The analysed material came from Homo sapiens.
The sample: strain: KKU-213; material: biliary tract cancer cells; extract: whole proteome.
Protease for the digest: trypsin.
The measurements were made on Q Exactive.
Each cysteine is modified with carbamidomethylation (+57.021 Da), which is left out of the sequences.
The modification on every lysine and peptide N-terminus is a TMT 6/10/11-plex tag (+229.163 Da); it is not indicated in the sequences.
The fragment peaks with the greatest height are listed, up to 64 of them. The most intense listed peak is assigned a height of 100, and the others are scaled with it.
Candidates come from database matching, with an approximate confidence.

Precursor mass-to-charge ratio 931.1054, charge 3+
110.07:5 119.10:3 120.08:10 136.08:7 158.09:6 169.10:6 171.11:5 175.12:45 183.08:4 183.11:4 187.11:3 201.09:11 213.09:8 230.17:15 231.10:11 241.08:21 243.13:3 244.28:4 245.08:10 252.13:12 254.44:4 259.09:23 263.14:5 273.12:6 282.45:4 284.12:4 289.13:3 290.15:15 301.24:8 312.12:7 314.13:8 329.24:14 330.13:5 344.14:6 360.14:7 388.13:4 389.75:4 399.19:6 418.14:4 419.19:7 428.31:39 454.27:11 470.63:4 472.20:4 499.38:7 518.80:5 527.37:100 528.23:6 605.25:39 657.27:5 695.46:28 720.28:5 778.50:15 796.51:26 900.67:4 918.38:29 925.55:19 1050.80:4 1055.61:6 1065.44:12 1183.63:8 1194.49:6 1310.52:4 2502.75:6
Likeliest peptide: VVVPATEEEAEVDEFPTDGEEDR (high)
Formula: C116[13C]4H184N27[15N]O48
Calculated mass: 2790.2922 Da
Error: +0.8 ppm
Matched intensity: 83%
Bond coverage: 15 of 22
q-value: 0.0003
Protein: Isoform 2 of Pescadillo homolog (PES1, O00541-2)
Location: 286-308
Neutral mass: 2790.294 Da
Fragment assignments:
527.37 b3
175.12 y1
428.31 b2
605.25 y5
918.38 y8
695.46 b5
796.51 b6
259.09 int EE
241.08 int EE-H2O
925.55 b7
778.50 b6-H2O
290.15 y2
230.17 whole tag
329.24 b1
1065.44 y9
231.10 int TE
201.09 int EA
245.08 int DE
120.08 imm. F
301.24 a1
314.13 int PTD
1183.63 b9
213.09 int TE-H2O
499.38 a3
419.19 y3
312.12 int EEA-H2O
360.14 int TEE
169.10 int PA
399.19 int PATE
344.14 int EVD
528.23 int PATEE
158.09 y1-NH3
273.12 y2-NH3
1194.49 y10
657.27 int PATEEE
330.13 int EEA
720.28 y6
183.08 int EA-H2O
388.13 int EEE